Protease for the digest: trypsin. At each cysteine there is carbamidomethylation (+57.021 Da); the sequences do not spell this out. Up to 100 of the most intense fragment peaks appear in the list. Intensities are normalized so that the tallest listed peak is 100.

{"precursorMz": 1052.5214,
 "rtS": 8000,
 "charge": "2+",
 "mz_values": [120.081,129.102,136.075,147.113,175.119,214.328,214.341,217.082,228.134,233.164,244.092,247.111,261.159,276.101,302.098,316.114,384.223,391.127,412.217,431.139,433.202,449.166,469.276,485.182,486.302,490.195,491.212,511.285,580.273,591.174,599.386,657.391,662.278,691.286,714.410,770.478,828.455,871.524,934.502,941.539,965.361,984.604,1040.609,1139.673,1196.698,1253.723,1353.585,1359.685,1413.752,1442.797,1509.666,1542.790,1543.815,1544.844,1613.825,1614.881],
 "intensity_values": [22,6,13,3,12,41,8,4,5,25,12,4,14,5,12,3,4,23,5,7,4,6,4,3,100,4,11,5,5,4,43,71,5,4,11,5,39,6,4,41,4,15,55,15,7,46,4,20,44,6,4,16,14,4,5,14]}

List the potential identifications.
FIDDAECGGVVINDIPTLR 99%

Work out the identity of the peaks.
F immonium 120.081; y1 175.119; internal IN 228.134; a2 233.164; b2 261.159; internal DDA 302.098; internal DAE 316.114; internal DDAE 431.139; y4-NH3 469.276; y4 486.302; b4 491.212; y5 599.386; b6 691.286; y6 714.410; y7 828.455; y8 941.539; b9 965.361; y9 1040.609; y10 1139.673; y11 1196.698; y12 1253.723; y13 1413.752; y14 1542.790; y15 1613.825

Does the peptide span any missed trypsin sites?
None.

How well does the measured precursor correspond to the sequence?
That is an error of -1.1 ppm, since the calculated m/z is 1052.5226.

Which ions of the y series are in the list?
y1, y4, y5, y6, y7, y8, y9, y10, y11, y12, y13, y14 and y15.